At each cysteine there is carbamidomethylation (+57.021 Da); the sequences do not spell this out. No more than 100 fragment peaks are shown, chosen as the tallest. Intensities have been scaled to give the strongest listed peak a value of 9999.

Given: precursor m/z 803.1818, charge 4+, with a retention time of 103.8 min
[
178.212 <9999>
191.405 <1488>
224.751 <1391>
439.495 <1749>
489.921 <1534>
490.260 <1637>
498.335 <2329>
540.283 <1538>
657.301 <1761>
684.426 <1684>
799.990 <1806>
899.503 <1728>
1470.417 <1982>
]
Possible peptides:
- LMPNLYPPETIADGVK(gg)SSIGLNTWPIIR, 60%
- none of these, 40%
Assigned peaks:
498.335,y4
684.426,y5
899.503,y7

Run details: The material is from Homo sapiens. Recorded for this sample: strain: HEK293T; material: cells; extract: K-ε-GG ubiquitin remnant peptide enrichment. Peptides were generated by digestion with trypsin. Fragment spectra were generated by HCD and measured on Orbitrap Fusion Lumos.